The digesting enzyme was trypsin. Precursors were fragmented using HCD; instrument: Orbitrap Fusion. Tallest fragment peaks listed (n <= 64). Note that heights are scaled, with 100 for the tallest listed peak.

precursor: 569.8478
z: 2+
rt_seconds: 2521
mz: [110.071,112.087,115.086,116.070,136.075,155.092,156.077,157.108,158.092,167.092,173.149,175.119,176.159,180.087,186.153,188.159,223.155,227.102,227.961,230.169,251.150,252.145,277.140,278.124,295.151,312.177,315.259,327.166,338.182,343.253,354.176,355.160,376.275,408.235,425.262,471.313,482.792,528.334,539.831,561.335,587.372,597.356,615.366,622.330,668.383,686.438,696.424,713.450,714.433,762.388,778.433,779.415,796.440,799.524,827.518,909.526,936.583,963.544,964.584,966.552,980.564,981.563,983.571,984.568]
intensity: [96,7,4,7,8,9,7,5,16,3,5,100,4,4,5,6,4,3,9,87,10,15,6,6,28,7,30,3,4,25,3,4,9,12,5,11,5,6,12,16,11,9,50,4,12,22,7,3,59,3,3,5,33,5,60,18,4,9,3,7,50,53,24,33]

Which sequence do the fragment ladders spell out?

Taking the precursor at m/z 569.8478 with its charge of 2+, we get a neutral mass of 1137.681 Da.

y ions: C-terminus first, starting mass water plus a proton (19.018):
y1 175.119: +156.101 = R
y2 312.177: +137.058 = H
y3 425.262: +113.085 = L/I
y? 668.383: +243.121 = a gap (could be R + S, in either order)
y? 796.440: +128.057 = Q
Last y ion to whole peptide (MH+): 342.25 = L/I with the terminal +229.16

b series, N-terminal end first, starting from the mass of a proton (1.007):
b1 343.253: +342.246 = L/I with the terminal +229.16
b2 471.313: +128.060 = Q
b3 528.334: +57.021 = G
b4 615.366: +87.032 = S
b5 714.433: +99.067 = V
b6 827.518: +113.085 = L/I
b7 964.584: +137.066 = H
Between the last b ion and the whole peptide (MH+ - H2O): 156.09 = R

(tmt)-IQGSVLHR is the matched peptide, and its calculated mass is 1137.682 Da. Note that the steps do not separate L from I.

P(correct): 99%
Labelled peaks: 175.119 -> y1, 312.177 -> y2, 425.262 -> y3, 668.383 -> y6, 796.440 -> y7, 343.253 -> b1, 471.313 -> b2, 528.334 -> b3, 615.366 -> b4, 714.433 -> b5, 827.518 -> b6, 964.584 -> b7, 482.792 -> b7 2+, 157.108 -> y1-H2O, 158.092 -> y1-NH3, 295.151 -> y2-NH3, 408.235 -> y3-NH3, 778.433 -> y7-H2O, 779.415 -> y7-NH3, 597.356 -> b4-H2O, 696.424 -> b5-H2O, 315.259 -> a1, 587.372 -> a4, 686.438 -> a5, 799.524 -> a6, 936.583 -> a7, 561.335 -> p-NH3 2+, 223.155 -> int(LH-CO), 251.150 -> int(LH), 110.071 -> imm(H), 112.087 -> imm(R-NH3), 230.169 -> intact tag